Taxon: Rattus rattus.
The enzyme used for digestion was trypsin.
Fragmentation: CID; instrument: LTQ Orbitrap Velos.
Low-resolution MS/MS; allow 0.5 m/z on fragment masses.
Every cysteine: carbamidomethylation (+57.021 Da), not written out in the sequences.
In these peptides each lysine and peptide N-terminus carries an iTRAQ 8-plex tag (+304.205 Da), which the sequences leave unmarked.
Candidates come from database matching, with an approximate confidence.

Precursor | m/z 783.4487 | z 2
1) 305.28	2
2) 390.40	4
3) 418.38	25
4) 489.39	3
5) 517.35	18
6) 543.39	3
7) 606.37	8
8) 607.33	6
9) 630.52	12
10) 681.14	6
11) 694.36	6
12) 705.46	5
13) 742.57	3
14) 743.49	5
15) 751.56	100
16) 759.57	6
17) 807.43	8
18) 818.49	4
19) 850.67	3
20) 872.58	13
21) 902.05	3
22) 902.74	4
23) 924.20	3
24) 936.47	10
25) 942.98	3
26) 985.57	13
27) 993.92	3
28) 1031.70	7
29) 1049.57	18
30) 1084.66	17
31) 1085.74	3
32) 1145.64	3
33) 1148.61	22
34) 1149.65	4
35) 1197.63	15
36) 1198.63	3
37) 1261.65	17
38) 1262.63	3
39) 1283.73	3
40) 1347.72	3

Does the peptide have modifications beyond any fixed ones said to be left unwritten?
Yes, record oxidation on M9.

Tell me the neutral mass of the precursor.
The calculation (m/z − 1.00728) × 2 returns 1564.883 Da.

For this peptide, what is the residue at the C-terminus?
Arginine (R).

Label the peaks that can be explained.
390.40 a1; 418.38 b1; 489.39 a2; 517.35 b2; 630.52 b3; 694.36 y6; 759.57 b4; 807.43 y7; 872.58 b5; 936.47 y8; 1031.70 y9-H2O; 1049.57 y9; 1145.64 b8; 1148.61 y10; 1149.65 y10 13C

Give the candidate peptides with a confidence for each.
LVLELSGEM(ox)VR, probability 0.99